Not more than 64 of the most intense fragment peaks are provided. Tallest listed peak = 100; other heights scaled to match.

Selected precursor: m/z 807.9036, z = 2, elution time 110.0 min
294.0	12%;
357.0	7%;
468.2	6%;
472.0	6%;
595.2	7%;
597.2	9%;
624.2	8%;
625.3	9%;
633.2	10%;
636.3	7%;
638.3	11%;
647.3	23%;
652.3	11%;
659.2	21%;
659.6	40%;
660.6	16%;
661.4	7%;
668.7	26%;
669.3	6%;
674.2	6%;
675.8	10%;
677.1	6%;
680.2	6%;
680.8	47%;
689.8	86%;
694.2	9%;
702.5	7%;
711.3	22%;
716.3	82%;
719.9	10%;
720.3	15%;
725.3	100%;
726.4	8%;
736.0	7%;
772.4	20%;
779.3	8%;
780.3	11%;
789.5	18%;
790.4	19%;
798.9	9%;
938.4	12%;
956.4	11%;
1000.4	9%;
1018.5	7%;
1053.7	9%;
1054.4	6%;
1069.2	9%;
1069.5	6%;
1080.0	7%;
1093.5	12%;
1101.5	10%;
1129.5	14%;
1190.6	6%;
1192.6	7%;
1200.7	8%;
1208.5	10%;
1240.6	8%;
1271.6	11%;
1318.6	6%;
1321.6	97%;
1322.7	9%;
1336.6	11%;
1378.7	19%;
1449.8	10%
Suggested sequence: ETIAAEDILHDIGAF [99%]
Calculated monoisotopic mass: 1613.7937 Da
Specificity: one end was not made by the enzyme
Order not fixed by the main ion series: E1-I3, D7-I8
Matched peaks: y3 at 294.0, y6 at 659.2, y7 at 772.4, y9 at 1000.4, y10 at 1129.5, y11 at 1200.7, y12 at 1271.6, y12(2+) at 636.3, b9 at 956.4, b10 at 1093.5, b11 at 1208.5, b12 at 1321.6, b13 at 1378.7, b13(2+) at 689.8, b14 at 1449.8, b14(2+) at 725.3, b5-18 at 468.2, b6-18 at 597.2, b9-18 at 938.4, b11-18 at 1190.6, b13-18(2+) at 680.8, prec-18(2+) at 798.9, b12 13C at 1322.7

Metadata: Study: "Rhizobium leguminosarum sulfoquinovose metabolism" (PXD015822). organism=Rhizobium cf. leguminosarum. Sample conditions: material: whole cell lysate; treatment: sulfoquinovose. Protease for the digest: trypsin. Fragmentation by CID; spectra measured on LTQ Orbitrap Elite. The fragment scans are low resolution (about ±0.5 m/z).